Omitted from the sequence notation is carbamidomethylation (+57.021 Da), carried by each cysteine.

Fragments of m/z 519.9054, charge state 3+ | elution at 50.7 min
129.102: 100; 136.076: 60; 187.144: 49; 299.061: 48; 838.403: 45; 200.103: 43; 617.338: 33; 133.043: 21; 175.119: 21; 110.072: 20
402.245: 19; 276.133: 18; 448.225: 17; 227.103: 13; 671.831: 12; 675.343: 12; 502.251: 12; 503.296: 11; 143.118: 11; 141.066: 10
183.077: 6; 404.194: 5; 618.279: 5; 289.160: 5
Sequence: TKSGEDYCNTLNR
Confidence in the match: very high
Next best: none close
Modifications: only the fixed ones
Molecular formula: C62H100N20O25S
Monoisotopic mass: 1556.6889 Da
Bonds covered: 6 of 12
Measured neutral mass: 1556.694 Da
Peak identities: 133.043 -> imm C(cam); 136.076 -> imm Y; 175.119 -> y1; 289.160 -> y2; 402.245 -> y3; 503.296 -> y4; 617.338 -> y5; 618.279 -> b6

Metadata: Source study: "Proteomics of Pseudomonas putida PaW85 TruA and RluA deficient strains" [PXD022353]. The sample originates from Pseudomonas putida KT2440. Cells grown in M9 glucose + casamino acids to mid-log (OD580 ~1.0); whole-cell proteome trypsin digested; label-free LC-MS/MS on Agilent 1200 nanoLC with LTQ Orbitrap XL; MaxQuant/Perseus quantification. Recorded for this sample: strain: PaW85 (KT2440 isogenic); material: whole cells; genotype: wild type; medium: M9 glucose + casamino acids; time: mid-log phase. Proteolysis was carried out with trypsin. The mass spectrometer was LTQ Orbitrap XL.